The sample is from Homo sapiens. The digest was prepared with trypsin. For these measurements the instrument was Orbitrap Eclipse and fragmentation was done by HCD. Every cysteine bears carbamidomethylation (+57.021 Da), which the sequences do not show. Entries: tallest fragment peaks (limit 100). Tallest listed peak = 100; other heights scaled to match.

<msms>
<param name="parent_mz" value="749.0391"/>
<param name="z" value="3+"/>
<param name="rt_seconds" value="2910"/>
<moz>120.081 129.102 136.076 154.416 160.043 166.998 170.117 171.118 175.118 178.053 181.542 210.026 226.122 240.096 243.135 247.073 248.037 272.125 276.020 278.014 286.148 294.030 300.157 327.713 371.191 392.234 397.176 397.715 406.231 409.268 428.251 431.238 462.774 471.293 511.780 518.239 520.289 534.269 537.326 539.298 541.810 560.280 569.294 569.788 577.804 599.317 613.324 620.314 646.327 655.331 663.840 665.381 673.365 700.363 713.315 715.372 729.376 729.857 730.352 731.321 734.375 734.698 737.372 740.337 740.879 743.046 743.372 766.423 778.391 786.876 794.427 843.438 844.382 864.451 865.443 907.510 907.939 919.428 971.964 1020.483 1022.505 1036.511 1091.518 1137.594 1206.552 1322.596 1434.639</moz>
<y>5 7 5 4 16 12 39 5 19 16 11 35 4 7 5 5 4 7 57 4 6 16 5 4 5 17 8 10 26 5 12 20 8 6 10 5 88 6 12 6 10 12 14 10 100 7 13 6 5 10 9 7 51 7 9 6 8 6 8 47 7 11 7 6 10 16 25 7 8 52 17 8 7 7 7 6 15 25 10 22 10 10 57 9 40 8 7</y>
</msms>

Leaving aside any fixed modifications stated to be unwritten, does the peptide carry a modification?
None.

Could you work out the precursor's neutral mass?
Neutral mass = 3 × (m/z − 1.00728) = 2244.095 Da.

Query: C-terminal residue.
Arginine (R)

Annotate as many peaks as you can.
175.118 y1 +R, 431.238 y3 +QQ, 560.280 y4 +E, 673.365 y5 +L, 919.428 y7 +MD, 1020.483 y8 +T, 1091.518 y9 +A, 1206.552 y10 +D, 1434.639 y12 +LD, 406.231 b6(2+), 462.774 b7(2+) +L, 520.289 b8(2+) +D, 577.804 b9(2+) +D, 613.324 b10(2+) +A, 663.840 b11(2+) +T, 786.876 b13(2+) +MD, 907.939 b15(2+) +LE, 971.964 b16(2+) +Q, 286.148 y2-17, 272.125 y4-17(2+), 409.268 b3-17, 537.326 b4-17, 665.381 b5-17, 794.427 b6-17, 397.715 b6-17(2+), 907.510 b7-17, 511.780 b8-17(2+), 569.294 b9-17(2+), 655.331 b11-17(2+), 743.046 parent-18(3+), 743.372 parent-17(3+), 243.135 internal EL, 371.191 internal QEL

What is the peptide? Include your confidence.
RRLQQELDDATMDLEQQR - 0.99